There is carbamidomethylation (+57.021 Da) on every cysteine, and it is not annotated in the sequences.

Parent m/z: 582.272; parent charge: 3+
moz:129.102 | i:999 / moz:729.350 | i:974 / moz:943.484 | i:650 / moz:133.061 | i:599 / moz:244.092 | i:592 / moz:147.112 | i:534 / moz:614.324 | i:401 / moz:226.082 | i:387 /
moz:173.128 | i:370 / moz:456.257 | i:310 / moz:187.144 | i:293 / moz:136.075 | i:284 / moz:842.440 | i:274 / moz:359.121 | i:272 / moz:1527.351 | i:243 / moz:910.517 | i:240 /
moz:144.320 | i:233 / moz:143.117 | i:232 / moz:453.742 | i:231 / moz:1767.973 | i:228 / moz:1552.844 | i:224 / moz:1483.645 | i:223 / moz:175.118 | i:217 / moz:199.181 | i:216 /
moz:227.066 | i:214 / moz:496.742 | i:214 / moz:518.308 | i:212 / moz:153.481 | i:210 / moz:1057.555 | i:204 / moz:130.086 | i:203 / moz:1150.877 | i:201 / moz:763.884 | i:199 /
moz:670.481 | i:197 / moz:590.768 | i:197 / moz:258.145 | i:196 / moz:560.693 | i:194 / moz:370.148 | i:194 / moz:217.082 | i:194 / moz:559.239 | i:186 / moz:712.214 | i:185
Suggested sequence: DQTDDQVTIDSAHATK
Confidence in the match: fairly confident
Modified residues: none
Calculated monoisotopic mass: 1743.7911 Da
Matched intensity: 47%
Bonds covered: 7 of 15
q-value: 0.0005
From protein: Isocitrate dehydrogenase [NADP] (IDH2, A0A671XGY4)
Residues: 90-105
Taxon: Sparus aurata
Measured neutral mass: 1743.794 Da
Interpreted peaks: y1-18 129.102, y7 729.350, y9 943.484, b2 244.092, y1 147.112, y6 614.324, b2-18 226.082, y4 456.257, y8 842.440, internal DDQ 359.121, b2-17 227.066, y1-17 130.086

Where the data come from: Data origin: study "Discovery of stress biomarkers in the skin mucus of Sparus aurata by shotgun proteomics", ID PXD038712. Biological source: Sparus aurata. Sample conditions: material: skin mucus; treatment: hypoxia. The enzyme used for digestion was trypsin. The mass spectrometer was Q Exactive.